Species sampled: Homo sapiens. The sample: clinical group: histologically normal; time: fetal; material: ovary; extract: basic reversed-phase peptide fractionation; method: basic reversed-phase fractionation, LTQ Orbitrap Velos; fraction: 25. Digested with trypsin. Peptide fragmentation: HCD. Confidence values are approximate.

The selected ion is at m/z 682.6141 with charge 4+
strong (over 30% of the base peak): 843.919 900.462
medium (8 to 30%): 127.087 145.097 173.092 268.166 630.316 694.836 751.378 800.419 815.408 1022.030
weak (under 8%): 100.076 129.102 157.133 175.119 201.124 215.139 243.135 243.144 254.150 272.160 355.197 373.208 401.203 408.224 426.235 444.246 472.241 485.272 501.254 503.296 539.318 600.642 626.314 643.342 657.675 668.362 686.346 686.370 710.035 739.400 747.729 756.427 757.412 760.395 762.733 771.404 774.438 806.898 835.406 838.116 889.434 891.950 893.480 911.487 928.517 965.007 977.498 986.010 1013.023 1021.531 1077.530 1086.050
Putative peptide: ATISALEAK[+43.0058]IGQLEEQLEQEAKER
Conf.: 99%
Modified residues: carbamylation on K9
Elemental formula: C115H195N33O43
Monoisotopic mass: 2726.4087 Da
Error: +6.8 ppm
Intensity explained: 81%
Protein: Myosin-10 (MYH10, P35580)
Protein positions: 1814-1837
Species: Homo sapiens
Precursor neutral mass: 2726.427 Da
Stretches of unproven order: A1-T2, I3-S4, E15-L17, Q19-E20, A21-E23
Fragment assignments: 843.92 is y14++, 900.46 is y15++, 694.84 is y11++, 751.38 is y12++, 268.17 is b3-H2O, 173.09 is b2, 815.41 is y13++, 145.10 is a2, 630.32 is y10++, 1022.03 is y17++ isotope, 835.41 is y14-NH3++, 401.20 is internal-SALE, 806.90 is y13-NH3++, 977.50 is y16-NH3++, 1013.02 is y17-NH3++, 739.40 is b8-H2O, 986.01 is y16++, 600.64 is y15+++, 1021.53 is y17++, 243.14 is internal-LE, 426.24 is b5-H2O, 373.21 is b4, 760.40 is y6, 668.36 is b7-H2O, 757.41 is b8, 444.25 is b5, 1086.05 is y18++, 175.12 is y1, 272.16 is internal-ISA, 891.95 is y15-NH3++, 215.14 is internal-TI, 889.43 is y7, 201.12 is internal-IS, 539.32 is b6-H2O, 501.25 is y12+++, 928.52 is b9, 254.15 is internal-ISA-H2O, 686.37 is b7, 243.14 is y4-H2O++, 1077.53 is y18-NH3++, 503.30 is y4, 485.27 is internal-LEAK[+43.0058], 355.20 is b4-H2O, 657.68 is y16+++, 911.49 is b9-NH3